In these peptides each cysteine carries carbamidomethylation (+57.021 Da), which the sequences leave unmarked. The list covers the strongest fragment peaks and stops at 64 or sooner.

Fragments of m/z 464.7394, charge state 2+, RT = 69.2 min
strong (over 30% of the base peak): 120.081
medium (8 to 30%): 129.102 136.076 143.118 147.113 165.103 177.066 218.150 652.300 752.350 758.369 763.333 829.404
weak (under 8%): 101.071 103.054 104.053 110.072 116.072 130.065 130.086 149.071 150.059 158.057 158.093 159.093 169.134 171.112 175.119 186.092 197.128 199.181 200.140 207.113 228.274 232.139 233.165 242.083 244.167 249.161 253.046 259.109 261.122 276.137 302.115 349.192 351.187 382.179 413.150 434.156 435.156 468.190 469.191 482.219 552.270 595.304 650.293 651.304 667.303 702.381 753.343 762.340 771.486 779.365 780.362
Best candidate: VAYICFR (prob. 99%)
PTMs: only the fixed ones; Formula: C43H65N11O10S; Theoretical neutral mass: 927.4637 Da; Cleavages seen: 5 of 6; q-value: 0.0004; From protein: RNA-binding protein spenito (A0A8R2DN63); Taxon: Bombyx mori; Order not shown by the fragments: C5-F6
Peaks accounted for:
immonium F 120.081
immonium Y 136.076
a2 143.118
y1-NH3 158.093
b2 171.112
y1 175.119
y3 482.219
y4 595.304
y5 758.369
y6 829.404

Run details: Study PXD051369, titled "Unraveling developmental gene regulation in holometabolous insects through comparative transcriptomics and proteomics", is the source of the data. Species: Bombyx mori. Cryo-milled whole animals lysed in LDS/DTT, short NuPAGE gel run, in-gel trypsin digestion, C18 StageTips; 50 cm C18 nanoLC, Orbitrap Exploris 480, positive mode, top-20 DDA; MaxQuant LFQ. Recorded for this sample: material: whole animal; time: pupa, day 3 post-pupation; stage: pupa. Proteolytic enzyme: trypsin. Acquired on Orbitrap Exploris 480 with HCD.